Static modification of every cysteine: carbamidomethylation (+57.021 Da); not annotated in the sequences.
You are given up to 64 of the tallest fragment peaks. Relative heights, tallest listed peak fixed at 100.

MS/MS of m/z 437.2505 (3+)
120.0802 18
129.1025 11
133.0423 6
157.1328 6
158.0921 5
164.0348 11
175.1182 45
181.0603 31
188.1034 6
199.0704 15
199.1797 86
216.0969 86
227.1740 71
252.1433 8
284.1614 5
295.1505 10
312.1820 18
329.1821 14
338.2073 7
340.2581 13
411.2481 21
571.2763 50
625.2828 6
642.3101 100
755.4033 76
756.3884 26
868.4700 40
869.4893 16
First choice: SQLLLLACVHR (near certain)
Calculated mass: 1308.7336 Da; Mass error: -3.0 ppm; Bond coverage: 9 of 10; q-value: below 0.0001; Taxon: Rattus norvegicus; Observed mass: 1308.730 Da; Order taken from the database: S1-Q2
Peak labels: 642.3101 (y5), 199.1797 (internal-LL-CO), 216.0969 (b2), 755.4033 (y6), 227.1740 (internal-LL), 571.2763 (y4), 175.1182 (y1), 868.4700 (y7), 411.2481 (y3), 312.1820 (y2), 199.0704 (b2-NH3), 329.1821 (b3), 340.2581 (internal-LLL), 295.1505 (y2-NH3), 133.0423 (Imm-C(cam)), 625.2828 (y5-NH3), 188.1034 (a2), 158.0921 (y1-NH3)

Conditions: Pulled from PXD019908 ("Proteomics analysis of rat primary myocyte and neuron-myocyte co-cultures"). The sample under study is from Rattus norvegicus. enzyme=trypsin. Spectra from Q Exactive.